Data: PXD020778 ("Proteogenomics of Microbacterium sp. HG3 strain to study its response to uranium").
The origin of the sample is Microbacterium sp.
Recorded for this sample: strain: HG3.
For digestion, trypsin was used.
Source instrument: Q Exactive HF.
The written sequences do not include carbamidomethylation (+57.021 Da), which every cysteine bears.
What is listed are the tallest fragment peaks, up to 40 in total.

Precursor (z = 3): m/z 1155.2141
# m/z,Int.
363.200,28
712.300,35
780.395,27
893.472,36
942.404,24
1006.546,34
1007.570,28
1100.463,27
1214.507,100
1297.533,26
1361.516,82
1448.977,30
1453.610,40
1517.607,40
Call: ALHTEDLLITDESGPIGLAGVM(ox)GGGTTEM(ox)SDSTR [strong, 90%]
PTMs: oxidation on M22 and oxidation on M29
Formula: C142H235N39O57S2
Monoisotopic mass: 3462.6130 Da
Precursor mass error: +2.1 ppm
Intensity explained: 78%
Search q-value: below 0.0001
Observed mass: 3462.620 Da
Order not fixed by the main ion series: A1-L7, T10-A19, G20-V21, G25-E28, M29-D31, S32-R34
Peak labels: y3 (363.200); y6 (712.300); b7 (780.395); b8 (893.472); b9 (1006.546); y10 (1100.463); y12 (1214.507); y13-64 (1297.533); y13 (1361.516); y15 (1517.607)